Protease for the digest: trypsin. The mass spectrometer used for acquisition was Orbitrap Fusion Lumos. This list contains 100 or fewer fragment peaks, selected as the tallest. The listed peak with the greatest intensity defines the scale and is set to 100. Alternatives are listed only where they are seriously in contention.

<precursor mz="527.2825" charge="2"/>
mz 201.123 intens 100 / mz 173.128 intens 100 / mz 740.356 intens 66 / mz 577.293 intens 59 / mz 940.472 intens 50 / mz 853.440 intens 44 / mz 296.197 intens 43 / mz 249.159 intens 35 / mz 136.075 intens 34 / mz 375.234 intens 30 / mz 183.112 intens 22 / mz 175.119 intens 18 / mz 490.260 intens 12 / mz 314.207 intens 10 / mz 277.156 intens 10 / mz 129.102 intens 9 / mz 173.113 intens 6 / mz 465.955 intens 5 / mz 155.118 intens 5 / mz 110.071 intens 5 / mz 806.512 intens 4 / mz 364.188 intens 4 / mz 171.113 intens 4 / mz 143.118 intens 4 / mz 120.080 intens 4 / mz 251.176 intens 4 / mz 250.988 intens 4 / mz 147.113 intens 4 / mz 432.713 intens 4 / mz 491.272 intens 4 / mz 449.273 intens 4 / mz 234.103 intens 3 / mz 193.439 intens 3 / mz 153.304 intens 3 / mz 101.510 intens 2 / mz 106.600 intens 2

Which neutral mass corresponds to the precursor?
1052.550 Da, from (m/z − 1.00728) × 2.

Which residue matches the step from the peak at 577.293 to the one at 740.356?
They sit 163.063 apart, and that matches tyrosine (Y) (residue mass 163.063).

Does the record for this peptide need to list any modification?
No, nothing to report.

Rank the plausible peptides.
ISLYSDSLR - 0.99

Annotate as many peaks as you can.
136.08 Y immonium | 173.13 a2 | 175.12 y1 | 183.11 b2-H2O | 201.12 b2 | 249.16 int LY-CO | 277.16 int LY | 296.20 b3-H2O | 314.21 b3 | 364.19 int SLY | 375.23 y3 | 490.26 y4 | 577.29 y5 | 740.36 y6 | 853.44 y7 | 940.47 y8

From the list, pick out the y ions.
y1, y3, y4, y5, y6, y7 and y8.

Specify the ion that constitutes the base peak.
At m/z 201.123 the ion is b2, which denotes the first 2 residues (IS), charge 1+.

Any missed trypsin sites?
No.

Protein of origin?
Uncharacterized protein (XELAEV_18036100mg, A0A974CJ04), residues 30 to 38; number of other genes with the same peptide: 1.